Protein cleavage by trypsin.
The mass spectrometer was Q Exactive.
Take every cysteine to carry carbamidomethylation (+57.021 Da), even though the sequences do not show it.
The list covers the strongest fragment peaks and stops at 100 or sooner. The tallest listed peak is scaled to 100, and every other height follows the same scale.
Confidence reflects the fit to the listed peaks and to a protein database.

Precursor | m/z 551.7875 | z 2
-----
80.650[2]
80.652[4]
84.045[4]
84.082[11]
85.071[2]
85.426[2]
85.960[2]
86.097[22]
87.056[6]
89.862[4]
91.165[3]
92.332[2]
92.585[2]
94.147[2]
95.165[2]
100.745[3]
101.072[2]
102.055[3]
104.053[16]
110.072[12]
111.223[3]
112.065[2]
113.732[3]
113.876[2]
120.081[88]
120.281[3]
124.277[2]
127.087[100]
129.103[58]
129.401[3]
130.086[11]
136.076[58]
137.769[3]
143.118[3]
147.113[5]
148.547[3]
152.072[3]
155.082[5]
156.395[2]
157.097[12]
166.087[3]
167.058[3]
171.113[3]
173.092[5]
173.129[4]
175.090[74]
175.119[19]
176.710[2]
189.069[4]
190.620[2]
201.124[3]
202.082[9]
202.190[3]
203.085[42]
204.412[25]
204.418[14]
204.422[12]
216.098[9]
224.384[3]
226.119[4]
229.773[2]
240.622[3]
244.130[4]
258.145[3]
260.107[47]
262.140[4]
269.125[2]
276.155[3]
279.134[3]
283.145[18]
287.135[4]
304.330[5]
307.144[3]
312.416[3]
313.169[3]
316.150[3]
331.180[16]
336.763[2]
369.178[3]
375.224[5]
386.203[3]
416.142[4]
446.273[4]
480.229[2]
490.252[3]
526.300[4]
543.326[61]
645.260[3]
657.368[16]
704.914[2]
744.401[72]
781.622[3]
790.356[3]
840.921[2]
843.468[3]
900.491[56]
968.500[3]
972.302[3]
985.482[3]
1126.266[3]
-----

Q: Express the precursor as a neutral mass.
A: (m/z − 1.00728) × 2 = 1101.560 Da.

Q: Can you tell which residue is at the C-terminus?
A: R (arginine).

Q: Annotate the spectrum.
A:
ion	m/z
a2	175.090
y7	744.401
y5	543.326
y9	900.491
b3	260.107
b2	203.085
imm L/I	86.097
y1	175.119
imm M	104.053
y6	657.368
imm N	87.056
y5-17	526.300
y4	446.273
GVS internal	244.130
GVS-18 internal	226.119
y8	843.468

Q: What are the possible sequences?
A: AMGVSNPSALR (confidence 99%)